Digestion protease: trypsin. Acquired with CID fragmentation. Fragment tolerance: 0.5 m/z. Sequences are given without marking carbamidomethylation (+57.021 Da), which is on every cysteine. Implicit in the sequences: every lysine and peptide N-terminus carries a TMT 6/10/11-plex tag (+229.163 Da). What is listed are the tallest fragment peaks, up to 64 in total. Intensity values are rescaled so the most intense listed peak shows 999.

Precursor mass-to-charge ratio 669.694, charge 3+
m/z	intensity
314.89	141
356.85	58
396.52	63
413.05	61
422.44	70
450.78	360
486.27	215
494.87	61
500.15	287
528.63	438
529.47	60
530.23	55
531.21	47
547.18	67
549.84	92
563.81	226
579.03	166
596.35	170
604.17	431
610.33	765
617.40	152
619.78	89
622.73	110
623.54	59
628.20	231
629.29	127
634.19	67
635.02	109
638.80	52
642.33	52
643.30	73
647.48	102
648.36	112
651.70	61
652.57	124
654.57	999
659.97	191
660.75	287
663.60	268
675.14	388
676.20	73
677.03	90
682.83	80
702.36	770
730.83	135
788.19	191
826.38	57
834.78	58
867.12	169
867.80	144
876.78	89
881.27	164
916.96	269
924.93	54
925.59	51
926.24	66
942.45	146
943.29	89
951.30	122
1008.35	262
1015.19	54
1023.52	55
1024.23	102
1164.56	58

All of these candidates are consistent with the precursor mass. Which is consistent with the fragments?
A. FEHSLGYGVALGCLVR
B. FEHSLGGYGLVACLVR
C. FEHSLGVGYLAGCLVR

Option: C; peptide: FEHSLGVGYLAGCLVR. Match counts for b and y ions: 13 for A, 9 for B and 18 for C.

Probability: 0.99
Assignments: 547.18 is y4; 604.17 is y5; 675.14 is y6; 788.19 is y7; 951.30 is y8; 1008.35 is y9; 1164.56 is y11; 682.83 is y13^2+; 643.30 is b3; 450.78 is b6^2+; 500.15 is b7^2+; 528.63 is b8^2+; 610.33 is b9^2+; 702.36 is b11^2+; 730.83 is b12^2+; 867.12 is b14^2+; 916.96 is b15^2+; 663.60 is precursor-H2O^3+; 676.20 is y6 iso1